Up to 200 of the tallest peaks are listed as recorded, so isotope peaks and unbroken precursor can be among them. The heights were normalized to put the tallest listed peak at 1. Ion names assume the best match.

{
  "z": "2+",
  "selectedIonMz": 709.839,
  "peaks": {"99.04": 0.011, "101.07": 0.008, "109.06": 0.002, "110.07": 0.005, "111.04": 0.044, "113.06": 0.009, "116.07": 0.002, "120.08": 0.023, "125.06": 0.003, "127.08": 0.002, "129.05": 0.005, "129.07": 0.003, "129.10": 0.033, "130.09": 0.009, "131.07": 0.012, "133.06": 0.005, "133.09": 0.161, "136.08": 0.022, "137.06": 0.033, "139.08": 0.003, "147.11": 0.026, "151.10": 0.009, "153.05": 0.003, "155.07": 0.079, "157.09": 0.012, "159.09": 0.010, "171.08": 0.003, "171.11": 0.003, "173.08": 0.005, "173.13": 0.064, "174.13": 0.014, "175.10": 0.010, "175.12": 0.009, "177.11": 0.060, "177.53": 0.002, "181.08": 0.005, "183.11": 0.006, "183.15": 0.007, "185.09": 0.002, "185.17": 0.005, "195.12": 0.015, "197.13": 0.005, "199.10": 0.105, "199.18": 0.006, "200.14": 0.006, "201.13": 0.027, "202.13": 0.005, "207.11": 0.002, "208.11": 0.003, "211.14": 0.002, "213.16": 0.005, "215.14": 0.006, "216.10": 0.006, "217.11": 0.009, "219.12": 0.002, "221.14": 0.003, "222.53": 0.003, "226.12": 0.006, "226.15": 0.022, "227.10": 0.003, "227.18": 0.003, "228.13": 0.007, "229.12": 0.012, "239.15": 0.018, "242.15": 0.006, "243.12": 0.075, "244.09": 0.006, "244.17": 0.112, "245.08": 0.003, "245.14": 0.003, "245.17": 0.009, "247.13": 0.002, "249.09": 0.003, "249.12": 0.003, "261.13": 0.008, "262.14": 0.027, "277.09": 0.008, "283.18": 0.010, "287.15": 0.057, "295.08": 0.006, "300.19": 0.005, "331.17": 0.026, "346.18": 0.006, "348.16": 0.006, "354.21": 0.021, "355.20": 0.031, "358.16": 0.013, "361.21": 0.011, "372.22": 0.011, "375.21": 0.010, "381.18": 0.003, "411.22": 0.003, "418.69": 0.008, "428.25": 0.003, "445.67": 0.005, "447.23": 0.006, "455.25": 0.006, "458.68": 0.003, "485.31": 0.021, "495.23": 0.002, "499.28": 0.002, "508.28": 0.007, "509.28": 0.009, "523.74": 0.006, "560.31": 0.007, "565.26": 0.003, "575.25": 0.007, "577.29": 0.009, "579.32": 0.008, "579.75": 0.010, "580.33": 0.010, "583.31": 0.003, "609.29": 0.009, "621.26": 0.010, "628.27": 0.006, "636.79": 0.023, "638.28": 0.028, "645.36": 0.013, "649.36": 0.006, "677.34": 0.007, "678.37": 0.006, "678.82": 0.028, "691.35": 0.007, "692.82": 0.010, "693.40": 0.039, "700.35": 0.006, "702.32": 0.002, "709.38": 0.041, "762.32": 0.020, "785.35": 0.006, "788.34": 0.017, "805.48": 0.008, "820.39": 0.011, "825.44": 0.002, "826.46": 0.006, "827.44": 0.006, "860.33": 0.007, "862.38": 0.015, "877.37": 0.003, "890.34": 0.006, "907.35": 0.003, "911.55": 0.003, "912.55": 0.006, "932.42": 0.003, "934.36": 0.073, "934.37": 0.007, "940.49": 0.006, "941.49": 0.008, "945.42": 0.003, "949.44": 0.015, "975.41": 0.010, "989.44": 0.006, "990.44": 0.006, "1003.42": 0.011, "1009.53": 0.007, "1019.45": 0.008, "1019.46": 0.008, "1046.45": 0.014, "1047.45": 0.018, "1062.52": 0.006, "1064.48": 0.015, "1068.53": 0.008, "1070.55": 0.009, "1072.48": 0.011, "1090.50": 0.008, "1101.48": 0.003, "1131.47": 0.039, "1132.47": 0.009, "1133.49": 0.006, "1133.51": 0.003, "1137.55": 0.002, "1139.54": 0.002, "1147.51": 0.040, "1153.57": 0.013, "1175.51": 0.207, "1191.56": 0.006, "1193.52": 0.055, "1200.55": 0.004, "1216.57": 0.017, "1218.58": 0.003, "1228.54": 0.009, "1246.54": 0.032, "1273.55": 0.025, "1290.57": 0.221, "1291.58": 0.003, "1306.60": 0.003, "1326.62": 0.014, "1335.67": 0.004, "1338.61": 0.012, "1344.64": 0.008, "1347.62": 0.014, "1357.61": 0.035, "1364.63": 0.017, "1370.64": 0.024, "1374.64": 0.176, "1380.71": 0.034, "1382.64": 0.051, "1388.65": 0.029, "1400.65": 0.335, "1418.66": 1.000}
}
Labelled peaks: 147.11 is y1, 244.17 is y2, 372.22 is y3, 485.31 is y4, 638.28 is y5, 785.35 is y6, 932.42 is y7, 989.44 is y8, 495.23 is y8++, 1090.50 is y9, 1347.62 is y12, 129.07 is b2, 242.15 is b3, 934.36 is b9, 1047.45 is b10, 1175.51 is b11, 129.10 is y1-H2O, 130.09 is y1-NH3, 226.15 is y2-H2O, 354.21 is y3-H2O, 355.20 is y3-NH3, 621.26 is y5-NH3, 1072.48 is y9-H2O, 101.07 is a2, 1019.46 is a10, 1147.51 is a11, 1418.66 is precursor, 120.08 is imm(F), 245.17 is y2 isotope, 990.44 is y8 isotope
Proposed peptide: AGISTGFFDLQPK, carrying a potassium ion in place of a proton (+37.956 Da) at an undetermined site
Confidence in the match: 0.40
Competing matches: none of these, probability 0.60

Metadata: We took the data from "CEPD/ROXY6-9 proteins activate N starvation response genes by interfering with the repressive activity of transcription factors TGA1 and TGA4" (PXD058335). Origin (species): Arabidopsis thaliana. Conditions of this sample: strain: Col-0; material: root; treatment: biotin 150 µM, 1 h; extract: streptavidin pull-down of biotinylated proteins. Proteolysis was carried out with trypsin. Run on Q Exactive HF. Fragment peaks have been charge-reduced to 1+ wherever their charge could be determined.